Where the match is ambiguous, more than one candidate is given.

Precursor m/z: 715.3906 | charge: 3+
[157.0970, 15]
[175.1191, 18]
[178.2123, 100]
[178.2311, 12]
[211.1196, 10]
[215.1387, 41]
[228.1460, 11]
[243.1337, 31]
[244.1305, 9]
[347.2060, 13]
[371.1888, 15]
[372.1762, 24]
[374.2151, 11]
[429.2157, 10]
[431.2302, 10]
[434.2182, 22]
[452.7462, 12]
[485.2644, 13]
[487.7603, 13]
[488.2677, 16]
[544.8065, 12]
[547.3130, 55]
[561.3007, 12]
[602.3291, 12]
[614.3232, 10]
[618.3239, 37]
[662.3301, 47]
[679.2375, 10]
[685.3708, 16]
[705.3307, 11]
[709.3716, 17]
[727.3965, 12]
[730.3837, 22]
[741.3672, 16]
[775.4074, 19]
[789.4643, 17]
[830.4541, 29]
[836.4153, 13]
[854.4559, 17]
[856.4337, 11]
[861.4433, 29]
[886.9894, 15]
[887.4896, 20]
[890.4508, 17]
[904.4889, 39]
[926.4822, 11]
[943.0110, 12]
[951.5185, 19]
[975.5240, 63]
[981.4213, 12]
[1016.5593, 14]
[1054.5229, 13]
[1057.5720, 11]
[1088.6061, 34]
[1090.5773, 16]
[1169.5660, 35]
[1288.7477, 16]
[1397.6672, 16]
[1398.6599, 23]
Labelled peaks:
  175.1191 y1
  347.2060 y3
  547.3130 y5
  789.4643 y6
  904.4889 y7
  452.7462 y7^2
  975.5240 y8
  488.2677 y8^2
  1088.6061 y9
  544.8065 y9^2
  830.4541 y13^2
  886.9894 y14^2
  951.5185 y15^2
  243.1337 b2
  372.1762 b3
  485.2644 b4
  727.3965 b5
  856.4337 b6
  943.0110 y15-17^2
  926.4822 b15-17^2
  215.1387 a2
  887.4896 y14^2 iso1
Top candidate: LEELK(gg)ESILADK(gg)SLATR
Certainty: 90%
Mods: a diglycine remnant of ubiquitin on K5 and a diglycine remnant of ubiquitin on K12
Molecular formula: C91H158N26O33
Monoisotopic mass: 2143.1485 Da
Explained intensity: 43%
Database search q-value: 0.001
From protein: 26S proteasome non-ATPase regulatory subunit 10 (PSMD10, O75832)
Stretches of unproven order: L1-E2, S7-I8, S13-L14, A15-T16

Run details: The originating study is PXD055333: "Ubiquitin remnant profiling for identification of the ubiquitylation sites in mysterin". Sample species: Homo sapiens. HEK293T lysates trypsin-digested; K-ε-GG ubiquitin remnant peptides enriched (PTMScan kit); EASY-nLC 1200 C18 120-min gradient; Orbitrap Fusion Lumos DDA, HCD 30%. Sample conditions: strain: HEK293T; material: cells; genotype: mysterin RZ finger mutant (H4509A) overexpression; extract: K-ε-GG ubiquitin remnant peptide enrichment. Digest: trypsin. Fragmentation was carried out by HCD, with Orbitrap Fusion Lumos as the instrument.